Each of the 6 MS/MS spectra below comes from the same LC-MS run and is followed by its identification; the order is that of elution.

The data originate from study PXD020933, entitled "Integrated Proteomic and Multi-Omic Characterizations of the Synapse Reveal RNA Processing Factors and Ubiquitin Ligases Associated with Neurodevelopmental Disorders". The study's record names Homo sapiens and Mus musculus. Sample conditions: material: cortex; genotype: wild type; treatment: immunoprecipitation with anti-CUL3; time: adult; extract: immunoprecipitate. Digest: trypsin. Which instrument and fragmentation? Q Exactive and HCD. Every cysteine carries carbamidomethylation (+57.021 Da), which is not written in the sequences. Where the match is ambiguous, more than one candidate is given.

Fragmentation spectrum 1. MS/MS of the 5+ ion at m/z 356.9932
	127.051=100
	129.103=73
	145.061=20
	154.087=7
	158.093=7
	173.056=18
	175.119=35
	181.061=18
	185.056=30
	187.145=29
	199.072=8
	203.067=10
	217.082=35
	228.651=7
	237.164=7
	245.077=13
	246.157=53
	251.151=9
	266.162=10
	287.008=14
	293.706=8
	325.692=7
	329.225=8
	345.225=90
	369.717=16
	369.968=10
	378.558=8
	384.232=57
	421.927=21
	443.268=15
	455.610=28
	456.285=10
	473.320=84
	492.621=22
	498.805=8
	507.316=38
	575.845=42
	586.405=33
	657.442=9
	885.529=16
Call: GDDETLHKNNALKVAR (almost certain)
Mass error: +3.8 ppm | Explained intensity: 65% | Backbone bonds with an ion: 12 of 15 | Stretches of unproven order: G1-D2, D3-E4
Peaks accounted for:
- 145.061: a2+
- 158.093: y1-NH3+
- 173.056: b2+
- 175.119: y1+
- 217.082: internal-DE-CO
- 228.651: y4-NH3++
- 237.164: y4++
- 245.077: internal-DE
- 246.157: y2+
- 251.151: internal-LH
- 266.162: internal-HK
- 293.706: y5++
- 329.225: y6++
- 345.225: y3+
- 384.232: y10+++
- 421.927: y11+++
- 443.268: y8++
- 455.610: y12+++
- 473.320: y4+
- 498.805: y9-NH3++
- 507.316: y9++
- 575.845: y10++
- 586.405: y5+
- 657.442: y6+
- 885.529: y8+

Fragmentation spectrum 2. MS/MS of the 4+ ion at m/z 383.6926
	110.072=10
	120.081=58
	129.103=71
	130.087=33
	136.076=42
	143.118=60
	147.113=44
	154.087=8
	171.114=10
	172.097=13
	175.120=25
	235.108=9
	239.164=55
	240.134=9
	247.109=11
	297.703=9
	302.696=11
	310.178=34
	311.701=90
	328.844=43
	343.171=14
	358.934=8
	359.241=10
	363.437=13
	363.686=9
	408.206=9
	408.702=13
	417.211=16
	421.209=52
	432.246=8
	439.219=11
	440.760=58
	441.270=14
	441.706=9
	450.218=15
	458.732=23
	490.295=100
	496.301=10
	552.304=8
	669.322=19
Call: KEKDFQGM[+15.9949]LEYK (highly likely)
Mass error: +1.6 ppm | Explained intensity: 38% | Backbone bonds with an ion: 5 of 11 | Stretches of unproven order: K1-G7
Peaks accounted for:
- 120.081: imm. F
- 129.103: y1-H2O+
- 130.087: y1-NH3+
- 136.076: imm. Y
- 147.113: y1+
- 240.134: b2-H2O+
- 310.178: y2+
- 408.206: b7-H2O++
- 408.702: b7-NH3++
- 417.211: b7++
- 421.209: y3-H2O+
- 439.219: y3+
- 552.304: y4+

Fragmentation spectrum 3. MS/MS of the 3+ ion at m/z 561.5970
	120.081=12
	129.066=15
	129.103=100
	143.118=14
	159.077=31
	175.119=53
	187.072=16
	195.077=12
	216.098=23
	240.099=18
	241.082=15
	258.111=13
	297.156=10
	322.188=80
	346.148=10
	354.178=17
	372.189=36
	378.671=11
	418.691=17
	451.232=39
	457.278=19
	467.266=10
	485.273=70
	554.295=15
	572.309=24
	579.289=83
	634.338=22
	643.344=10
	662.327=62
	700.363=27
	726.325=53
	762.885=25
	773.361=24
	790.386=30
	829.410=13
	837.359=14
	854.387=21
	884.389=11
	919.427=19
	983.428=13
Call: DAKGISQEQM[+15.9949]QEFR (highly likely)
Mass error: -2.3 ppm | Explained intensity: 76% | Backbone bonds with an ion: 11 of 13 | Stretches of unproven order: D1-A2, K3-G4
Peaks accounted for:
- 120.081: imm. F
- 159.077: a2+
- 175.119: y1+
- 187.072: b2+
- 216.098: internal-SQ
- 240.099: internal-QE-H2O
- 258.111: internal-QE
- 297.156: b3-H2O+
- 322.188: y2+
- 354.178: b4-H2O+
- 372.189: b4+
- 418.691: y6-H2O++
- 451.232: y3+
- 457.278: a5+
- 467.266: b5-H2O+
- 485.273: b5+
- 554.295: b6-H2O+
- 572.309: b6+
- 579.289: y4+
- 662.327: y5-CH4SO+
- 700.363: b7+
- 726.325: y5+
- 790.386: y6-CH4SO+
- 829.410: b8+
- 837.359: y6-NH3+
- 854.387: y6+
- 919.427: y7-CH4SO+
- 983.428: y7+

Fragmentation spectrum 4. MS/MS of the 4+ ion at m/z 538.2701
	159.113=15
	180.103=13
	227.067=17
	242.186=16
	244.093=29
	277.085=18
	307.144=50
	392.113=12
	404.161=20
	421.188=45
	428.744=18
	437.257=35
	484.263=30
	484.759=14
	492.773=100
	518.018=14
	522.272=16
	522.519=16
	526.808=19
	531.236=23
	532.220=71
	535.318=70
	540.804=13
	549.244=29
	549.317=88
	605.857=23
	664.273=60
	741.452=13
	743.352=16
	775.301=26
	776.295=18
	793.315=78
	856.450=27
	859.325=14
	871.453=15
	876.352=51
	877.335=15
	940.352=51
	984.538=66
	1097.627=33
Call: LKKLEEDQIIM[+15.9949]EDQNCK (almost certain)
Mass error: +5.5 ppm | Explained intensity: 78% | Backbone bonds with an ion: 11 of 16 | Stretches of unproven order: L1-K2, K3-E6, C16-K17
Peaks accounted for:
- 242.186: b2+
- 244.093: internal-DQ
- 277.085: internal-M[+15.9949]E
- 307.144: y2+
- 392.113: internal-M[+15.9949]ED
- 404.161: y3-NH3+
- 421.188: y3+
- 428.744: b7++
- 484.263: b8-NH3++
- 492.773: b8++
- 522.272: p-CH4SO++++
- 522.519: p-CH4SO++++ 13C
- 531.236: y4-H2O+
- 532.220: y4-NH3+
- 540.804: b9-NH3++
- 549.244: y4+
- 549.317: b9++
- 605.857: b10++
- 664.273: y5+
- 741.452: b6+
- 775.301: y6-H2O+
- 776.295: y6-NH3+
- 793.315: y6+
- 876.352: y7-CH4SO+
- 940.352: y7+
- 984.538: b8+
- 1097.627: b9+

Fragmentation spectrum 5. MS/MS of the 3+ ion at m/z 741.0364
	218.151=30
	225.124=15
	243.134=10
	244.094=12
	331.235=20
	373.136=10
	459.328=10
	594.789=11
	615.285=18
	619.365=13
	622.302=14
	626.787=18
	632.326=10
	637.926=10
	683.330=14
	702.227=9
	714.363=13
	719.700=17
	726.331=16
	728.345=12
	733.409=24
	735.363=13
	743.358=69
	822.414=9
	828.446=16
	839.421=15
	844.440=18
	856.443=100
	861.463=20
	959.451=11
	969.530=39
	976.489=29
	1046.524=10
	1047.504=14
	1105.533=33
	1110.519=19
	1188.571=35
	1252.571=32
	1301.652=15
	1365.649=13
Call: KLEEDQIIM[+15.9949]EDQNCKLAK (almost certain)
Mass error: +4.8 ppm | Explained intensity: 82% | Backbone bonds with an ion: 11 of 17 | Stretches of unproven order: K1-Q6, A17-K18
Peaks accounted for:
- 218.151: y2+
- 225.124: internal-LE-H2O
- 243.134: internal-LE
- 244.094: internal-DQ
- 331.235: y3+
- 373.136: internal-EDQ
- 459.328: y4+
- 594.789: y10-CH4SO++
- 619.365: y5+
- 626.787: y10++
- 683.330: y11++
- 719.700: p-CH4SO+++
- 726.331: b6-NH3+
- 733.409: y6+
- 735.363: p-NH3+++
- 743.358: b6+
- 828.446: a7+
- 839.421: b7-NH3+
- 844.440: y7-NH3+
- 856.443: b7+
- 861.463: y7+
- 969.530: b8+
- 976.489: y8+
- 1105.533: y9+
- 1188.571: y10-CH4SO+
- 1252.571: y10+
- 1301.652: y11-CH4SO+
- 1365.649: y11+

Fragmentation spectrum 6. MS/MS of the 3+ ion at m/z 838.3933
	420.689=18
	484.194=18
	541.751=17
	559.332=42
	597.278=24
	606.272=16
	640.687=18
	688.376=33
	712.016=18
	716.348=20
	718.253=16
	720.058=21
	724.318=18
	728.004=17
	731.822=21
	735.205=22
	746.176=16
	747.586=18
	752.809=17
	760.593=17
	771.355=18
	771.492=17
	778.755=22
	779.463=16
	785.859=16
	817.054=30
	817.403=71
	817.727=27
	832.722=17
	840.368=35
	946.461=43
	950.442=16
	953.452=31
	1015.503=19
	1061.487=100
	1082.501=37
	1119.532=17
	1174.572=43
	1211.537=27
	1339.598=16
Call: M[+15.9949]QAHIQDLEEQLDEEEGARQK (almost certain)
Mass error: +3.2 ppm | Explained intensity: 57% | Backbone bonds with an ion: 12 of 20 | Stretches of unproven order: M1-Q2, A3-H4, Q6-D7, G17-K21
Peaks accounted for:
- 420.689: b7++
- 484.194: b4+
- 541.751: b9++
- 559.332: y5+
- 597.278: b5+
- 606.272: b10++
- 688.376: y6+
- 817.054: p-CH4SO+++
- 832.722: p-NH3+++
- 840.368: b7+
- 946.461: y8+
- 950.442: y16-NH3++
- 953.452: b8+
- 1061.487: y9+
- 1082.501: b9+
- 1119.532: y19++
- 1174.572: y10+
- 1211.537: b10+
- 1339.598: b11+